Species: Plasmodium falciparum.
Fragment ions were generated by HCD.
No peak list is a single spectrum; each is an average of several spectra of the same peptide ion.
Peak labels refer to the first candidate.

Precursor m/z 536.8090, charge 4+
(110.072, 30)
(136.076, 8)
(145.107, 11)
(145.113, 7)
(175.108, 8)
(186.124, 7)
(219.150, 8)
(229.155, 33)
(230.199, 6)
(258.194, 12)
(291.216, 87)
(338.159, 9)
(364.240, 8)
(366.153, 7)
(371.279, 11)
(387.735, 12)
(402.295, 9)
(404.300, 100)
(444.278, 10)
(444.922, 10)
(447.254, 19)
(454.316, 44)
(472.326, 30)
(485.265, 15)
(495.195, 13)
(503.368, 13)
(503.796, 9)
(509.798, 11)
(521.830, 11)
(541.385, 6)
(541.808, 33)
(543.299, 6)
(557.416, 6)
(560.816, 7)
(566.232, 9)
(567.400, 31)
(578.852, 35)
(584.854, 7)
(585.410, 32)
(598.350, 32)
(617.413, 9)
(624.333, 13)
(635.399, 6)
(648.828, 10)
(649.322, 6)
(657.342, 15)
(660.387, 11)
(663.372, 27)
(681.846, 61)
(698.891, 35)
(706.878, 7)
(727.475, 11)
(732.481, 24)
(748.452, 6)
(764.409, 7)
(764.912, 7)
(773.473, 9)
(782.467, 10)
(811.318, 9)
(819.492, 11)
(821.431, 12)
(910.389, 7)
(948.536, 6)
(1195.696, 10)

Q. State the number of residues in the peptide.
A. A total of 17 residues.

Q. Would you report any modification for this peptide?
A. Modified: yes (an iTRAQ 4-plex tag on the N-terminus and an iTRAQ 4-plex tag on K17).

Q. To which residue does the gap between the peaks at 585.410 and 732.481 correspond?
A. Delta = 147.071; match: phenylalanine (F) (residue mass 147.068).

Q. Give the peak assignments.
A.
110.072 Imm-H
145.107 intact tag
230.199 a1
258.194 b1
291.216 y1
366.153 int(GGNH)
371.279 b2
404.300 y2
454.316 b3-H2O
472.326 b3
503.368 y3
543.299 y8++
557.416 a4
567.400 b4-H2O
585.410 b4
617.413 y4
648.828 y11-NH3++
649.322 y11-NH3++ isotope
657.342 y11++
663.372 b11++
698.891 b12++
706.878 y12++
732.481 b5
748.452 y5
764.409 b13++
764.912 b13++ isotope
819.492 y6
821.431 b14++
948.536 y7

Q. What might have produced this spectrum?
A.
* (+144.10)-ILTIFVGGNHEAMNVLK(+144.10) - 0.99

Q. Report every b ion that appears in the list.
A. b1, b2, b3, b4, b5, b11, b12, b13 and b14.

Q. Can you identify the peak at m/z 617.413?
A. m/z 617.413 is y4: the last 4 residues (NVLK), charge 1+.